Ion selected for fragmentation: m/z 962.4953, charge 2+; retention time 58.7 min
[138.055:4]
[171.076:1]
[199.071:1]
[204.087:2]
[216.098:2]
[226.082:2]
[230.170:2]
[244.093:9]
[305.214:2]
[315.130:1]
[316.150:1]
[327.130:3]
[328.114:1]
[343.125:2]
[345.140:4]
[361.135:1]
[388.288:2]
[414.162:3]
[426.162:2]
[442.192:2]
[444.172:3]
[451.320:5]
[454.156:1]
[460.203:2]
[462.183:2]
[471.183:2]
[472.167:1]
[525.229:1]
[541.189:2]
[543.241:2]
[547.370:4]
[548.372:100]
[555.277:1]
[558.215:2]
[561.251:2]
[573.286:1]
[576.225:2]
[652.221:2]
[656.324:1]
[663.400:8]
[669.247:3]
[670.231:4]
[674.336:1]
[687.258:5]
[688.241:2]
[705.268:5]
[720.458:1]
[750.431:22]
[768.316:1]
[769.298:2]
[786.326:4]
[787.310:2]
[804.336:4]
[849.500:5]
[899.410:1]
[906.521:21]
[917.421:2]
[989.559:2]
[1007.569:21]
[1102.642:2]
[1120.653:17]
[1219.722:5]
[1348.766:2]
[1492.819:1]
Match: NETSGSEVLTGVSDPK[TMTpro], 0.99
Calculated monoisotopic mass: 1922.9758 Da
Share of listed intensity explained: 82%
Protein's organism: Rattus norvegicus
Order not shown by the fragments: N1-E2, G5-S6
Peak labels: {"y1 +K[TMTpro]": 451.320, "y2 +P": 548.372, "y3 +D": 663.400, "y4 +S": 750.431, "y5 +V": 849.500, "y6 +G": 906.521, "y7 +T": 1007.569, "y8 +L": 1120.653, "y9 +V": 1219.722, "y10 +E": 1348.766, "y12 +GS": 1492.819, "b2 +NE": 244.093, "b3 +T": 345.140, "b6 +SGS": 576.225, "b7 +E": 705.268, "b8 +V": 804.336, "b9 +L": 917.421, "y7-H2O": 989.559, "y8-H2O": 1102.642, "b2-H2O": 226.082, "b3-H2O": 327.130, "b3-NH3": 328.114, "b4-H2O": 414.162, "b5-H2O": 471.183, "b5-NH3": 472.167, "b6-H2O": 558.215, "b7-H2O": 687.258, "b7-NH3": 688.241, "b8-H2O": 786.326, "b8-NH3": 787.310, "b9-H2O": 899.410, "a2": 216.098, "int. SEV": 316.150, "int. SGSE": 361.135, "whole tag": 305.214}

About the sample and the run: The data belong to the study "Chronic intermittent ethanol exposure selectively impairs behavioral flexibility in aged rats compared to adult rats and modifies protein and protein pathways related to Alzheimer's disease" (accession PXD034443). The sample originates from Rattus norvegicus. Experimental condition: material: hippocampus; time: young adult (8 weeks old at start); tmt mix: ethanol gavage and water gavage rats; fraction: 7. Proteins were subjected to digestion with trypsin. MS/MS acquired on Q Exactive HF.